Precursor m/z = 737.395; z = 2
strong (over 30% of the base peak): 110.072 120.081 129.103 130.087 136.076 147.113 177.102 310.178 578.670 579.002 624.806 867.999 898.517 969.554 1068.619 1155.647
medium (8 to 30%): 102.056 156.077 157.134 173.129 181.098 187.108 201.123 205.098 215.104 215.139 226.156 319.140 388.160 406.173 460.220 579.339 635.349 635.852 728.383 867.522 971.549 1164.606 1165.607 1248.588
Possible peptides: {"GFNSVATARIFYK": "confident"}
Theoretical neutral mass: 1472.7776 Da
Matched intensity: 58%
Bond coverage: 7 of 12
Neutral mass: 1472.775 Da
Residues whose order the peaks leave open: G1-F2, T7-F11
Fragment matches: 147.113 (y1) | 310.178 (y2) | 898.517 (y7) | 969.554 (y8) | 1068.619 (y9) | 1155.647 (y10) | 635.349 (y11++) | 205.098 (b2) | 319.140 (b3) | 406.173 (b4) | 1164.606 (b11) | 129.103 (y1-H2O) | 130.087 (y1-NH3) | 388.160 (b4-H2O) | 177.102 (a2) | 187.108 (int. SV) | 120.081 (immonium F) | 136.076 (immonium Y) | 635.852 (y11++ isotope) | 1165.607 (b11 isotope)

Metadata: The sample analysed here came from Homo sapiens. Sample details: method: Q Exactive, LC-MS/MS. Proteins were cut into peptides with trypsin. Dissociation method: HCD.